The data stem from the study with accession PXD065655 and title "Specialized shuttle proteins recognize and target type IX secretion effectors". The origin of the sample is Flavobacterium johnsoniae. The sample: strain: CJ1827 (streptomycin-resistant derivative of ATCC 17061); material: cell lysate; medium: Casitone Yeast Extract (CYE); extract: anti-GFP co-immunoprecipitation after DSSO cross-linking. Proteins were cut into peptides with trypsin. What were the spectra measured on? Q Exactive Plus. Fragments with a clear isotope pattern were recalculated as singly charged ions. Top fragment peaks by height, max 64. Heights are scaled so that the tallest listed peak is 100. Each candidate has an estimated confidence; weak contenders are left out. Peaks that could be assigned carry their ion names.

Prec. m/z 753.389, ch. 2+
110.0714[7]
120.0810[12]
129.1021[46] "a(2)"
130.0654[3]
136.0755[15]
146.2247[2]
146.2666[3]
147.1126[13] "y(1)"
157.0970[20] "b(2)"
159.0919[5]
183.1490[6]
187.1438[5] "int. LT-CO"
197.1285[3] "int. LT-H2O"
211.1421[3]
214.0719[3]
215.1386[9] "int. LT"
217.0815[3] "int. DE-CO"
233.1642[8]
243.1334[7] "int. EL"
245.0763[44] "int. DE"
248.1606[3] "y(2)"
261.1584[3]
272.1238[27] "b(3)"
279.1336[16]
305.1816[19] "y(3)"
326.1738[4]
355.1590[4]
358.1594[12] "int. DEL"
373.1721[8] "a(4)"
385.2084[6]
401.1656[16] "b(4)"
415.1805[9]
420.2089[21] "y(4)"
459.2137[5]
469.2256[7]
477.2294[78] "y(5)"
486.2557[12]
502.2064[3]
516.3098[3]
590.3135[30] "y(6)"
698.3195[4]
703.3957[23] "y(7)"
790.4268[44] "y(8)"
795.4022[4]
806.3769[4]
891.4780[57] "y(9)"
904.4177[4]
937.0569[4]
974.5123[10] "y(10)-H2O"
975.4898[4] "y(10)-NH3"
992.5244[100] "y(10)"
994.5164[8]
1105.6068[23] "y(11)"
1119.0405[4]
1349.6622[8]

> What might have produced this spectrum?
* GVDELTTSLIGN(deam)GTK [99%]

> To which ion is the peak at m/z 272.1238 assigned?
m/z 272.1238 is b(3): the first 3 residues (GVD), charge 1+.

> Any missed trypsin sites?
None present.